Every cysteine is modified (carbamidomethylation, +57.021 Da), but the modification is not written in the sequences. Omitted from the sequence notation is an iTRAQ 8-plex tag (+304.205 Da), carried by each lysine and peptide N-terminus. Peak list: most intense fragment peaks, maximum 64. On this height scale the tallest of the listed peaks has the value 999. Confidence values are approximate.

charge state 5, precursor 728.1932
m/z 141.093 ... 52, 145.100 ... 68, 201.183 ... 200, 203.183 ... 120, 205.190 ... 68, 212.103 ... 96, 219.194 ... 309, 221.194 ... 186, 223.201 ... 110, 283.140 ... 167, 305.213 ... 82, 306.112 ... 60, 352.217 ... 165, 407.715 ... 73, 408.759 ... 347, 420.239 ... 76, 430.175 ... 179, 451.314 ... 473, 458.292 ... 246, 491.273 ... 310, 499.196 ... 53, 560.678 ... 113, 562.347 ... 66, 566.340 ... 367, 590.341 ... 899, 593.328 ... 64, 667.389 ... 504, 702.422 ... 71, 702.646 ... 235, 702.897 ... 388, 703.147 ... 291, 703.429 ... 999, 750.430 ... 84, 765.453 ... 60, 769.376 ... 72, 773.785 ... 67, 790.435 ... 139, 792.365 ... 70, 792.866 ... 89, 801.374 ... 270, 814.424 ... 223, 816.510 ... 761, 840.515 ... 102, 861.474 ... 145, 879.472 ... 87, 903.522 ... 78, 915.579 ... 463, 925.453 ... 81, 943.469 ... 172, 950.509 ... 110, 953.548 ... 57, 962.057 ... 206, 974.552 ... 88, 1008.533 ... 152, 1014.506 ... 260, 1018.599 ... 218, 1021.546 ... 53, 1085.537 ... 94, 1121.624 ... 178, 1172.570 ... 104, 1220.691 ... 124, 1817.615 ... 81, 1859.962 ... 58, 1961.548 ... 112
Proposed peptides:
1. DAVLLVFANKQDLPNAM(ox)SAAEM(ox)TDK, probability 80%
2. DAVLLVFANKQDLP(ox)NAMSAAEM(ox)TDK, probability 15%
Too few site-determining ions to place the modification firmly.
Annotated peaks (top candidate): 703.429 -> b4, 590.341 -> b3, 816.510 -> b5, 667.389 -> y3, 451.314 -> y1, 915.579 -> b6, 566.340 -> y2, 491.273 -> b2, 801.374 -> y12(2+), 1014.506 -> y6, 814.424 -> y4, 1018.599 -> b13(2+), 962.057 -> b12(2+), 430.175 -> int PNAM(ox), 943.469 -> y5, 283.140 -> int PNA, 790.435 -> int NKQD, 950.509 -> y6-CH4SO, 1172.570 -> y8, 840.515 -> b10(2+), 212.103 -> int PN, 1085.537 -> y7, 792.866 -> y12-NH3(2+), 879.472 -> y5-CH4SO, 750.430 -> y4-CH4SO, 305.213 -> cleaved tag, 925.453 -> y5-H2O, 420.239 -> b1, 407.715 -> y4(2+), 769.376 -> y12-CH4SO(2+), 792.365 -> y12-H2O(2+), 562.347 -> a3, 765.453 -> int FANK, 306.112 -> int AM(ox)S, 953.548 -> b12-NH3(2+), 1021.546 -> y7-CH4SO

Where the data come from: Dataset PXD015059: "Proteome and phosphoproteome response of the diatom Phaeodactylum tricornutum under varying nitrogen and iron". The sample originates from Phaeodactylum tricornutum. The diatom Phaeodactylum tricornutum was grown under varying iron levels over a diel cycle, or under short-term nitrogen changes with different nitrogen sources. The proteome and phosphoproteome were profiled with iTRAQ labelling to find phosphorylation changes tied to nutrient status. The sample: material: cells; fraction: fraction 2. Data acquired on LTQ Orbitrap Velos.